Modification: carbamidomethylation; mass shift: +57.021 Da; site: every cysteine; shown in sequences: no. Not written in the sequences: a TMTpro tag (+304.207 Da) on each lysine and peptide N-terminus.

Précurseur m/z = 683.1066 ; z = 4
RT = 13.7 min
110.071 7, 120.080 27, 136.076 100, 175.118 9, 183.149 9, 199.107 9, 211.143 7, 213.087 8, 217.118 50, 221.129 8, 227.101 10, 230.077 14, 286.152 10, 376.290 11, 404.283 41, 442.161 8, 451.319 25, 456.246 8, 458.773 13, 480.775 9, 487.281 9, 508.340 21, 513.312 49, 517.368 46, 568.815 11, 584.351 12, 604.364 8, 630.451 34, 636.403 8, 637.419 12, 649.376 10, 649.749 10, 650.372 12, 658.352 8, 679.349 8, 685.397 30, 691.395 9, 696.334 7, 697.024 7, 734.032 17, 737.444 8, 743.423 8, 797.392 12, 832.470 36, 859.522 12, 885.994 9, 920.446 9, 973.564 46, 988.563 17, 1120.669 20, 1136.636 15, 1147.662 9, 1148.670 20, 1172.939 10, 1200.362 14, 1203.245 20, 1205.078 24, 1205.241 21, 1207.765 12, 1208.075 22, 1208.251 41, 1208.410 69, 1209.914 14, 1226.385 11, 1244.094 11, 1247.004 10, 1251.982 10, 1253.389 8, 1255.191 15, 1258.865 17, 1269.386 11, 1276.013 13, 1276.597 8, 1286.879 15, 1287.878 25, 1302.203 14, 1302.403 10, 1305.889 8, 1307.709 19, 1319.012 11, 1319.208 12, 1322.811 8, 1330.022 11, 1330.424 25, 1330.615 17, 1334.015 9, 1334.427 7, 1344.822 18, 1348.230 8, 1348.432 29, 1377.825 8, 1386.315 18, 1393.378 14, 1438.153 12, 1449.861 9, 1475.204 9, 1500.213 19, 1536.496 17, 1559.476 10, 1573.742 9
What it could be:
- VLLNDGGYYDPETGVFTAPLAGR	0.99
Chemical formula: C118[13C]7H190N28[15N]2O38 | Share of listed intensity explained: 33% | Bonds covered: 13 of 22 | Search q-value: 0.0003 | Protein's organism: Homo sapiens | Observed mass: 2728.397 Da | Order taken from the database: N4-D5, Y9-D10, P11-T13, G14-V15, P19-G22
Ion assignments:
175.118  y1
513.312  y5
584.351  y6
685.397  y7
832.470  y8
988.563  y10
658.352  y13++
797.392  y15++
404.283  b1
517.368  b2
630.451  b3
859.522  b5
973.564  b7
1136.636  b8
286.152  y3-NH3
376.290  a1
230.077  DGG internal
442.161  YYD internal
456.246  LLND internal
120.080  imm. F
136.076  imm. Y

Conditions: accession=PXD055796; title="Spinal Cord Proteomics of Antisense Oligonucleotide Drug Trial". The sample was taken from Homo sapiens. Proteins were digested with trypsin. Peptides were fragmented with HCD and the spectra were recorded on Orbitrap Astral.